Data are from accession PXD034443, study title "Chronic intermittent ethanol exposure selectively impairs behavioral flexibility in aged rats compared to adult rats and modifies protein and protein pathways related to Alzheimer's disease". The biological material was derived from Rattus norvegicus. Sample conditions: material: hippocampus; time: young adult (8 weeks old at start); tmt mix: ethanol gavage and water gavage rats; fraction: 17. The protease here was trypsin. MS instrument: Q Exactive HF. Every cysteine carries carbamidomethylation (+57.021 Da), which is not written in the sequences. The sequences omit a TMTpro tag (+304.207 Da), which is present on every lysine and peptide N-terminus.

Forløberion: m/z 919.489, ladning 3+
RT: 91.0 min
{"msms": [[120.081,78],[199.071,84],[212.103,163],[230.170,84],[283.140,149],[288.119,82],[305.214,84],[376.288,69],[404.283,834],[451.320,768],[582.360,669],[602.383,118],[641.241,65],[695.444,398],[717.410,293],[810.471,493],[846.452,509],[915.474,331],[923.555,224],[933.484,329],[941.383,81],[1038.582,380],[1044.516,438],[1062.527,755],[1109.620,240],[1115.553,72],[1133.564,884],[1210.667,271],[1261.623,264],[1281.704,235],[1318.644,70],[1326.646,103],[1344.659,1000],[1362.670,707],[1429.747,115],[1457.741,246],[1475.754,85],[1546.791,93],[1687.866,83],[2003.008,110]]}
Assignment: VPTDESEAQTLATADLDLMK - 99%
Modifications: only the fixed ones | Molecular formula: C106[13C]14H200N24[15N]4O42S | Calculated mass: 2755.4447 Da | Intensity explained: 90% | Bond coverage: 18 of 19 | Neutral mass: 2755.445 Da | Stretches of unproven order: P2-T3
Peak labels: 451.320 is y1+; 582.360 is y2+; 695.444 is y3+; 810.471 is y4+; 923.555 is y5+; 1038.582 is y6+; 1109.620 is y7+; 1210.667 is y8+; 1281.704 is y9+; 404.283 is b1+; 602.383 is b3+; 717.410 is b4+; 846.452 is b5+; 933.484 is b6+; 1062.527 is b7+; 1133.564 is b8+; 1261.623 is b9+; 1362.670 is b10+; 1475.754 is b11+; 1546.791 is b12+; 915.474 is b6-H2O+; 1044.516 is b7-H2O+; 1115.553 is b8-H2O+; 1344.659 is b10-H2O+; 1457.741 is b11-H2O+; 376.288 is a1+; 288.119 is internal SEA; 305.214 is whole tag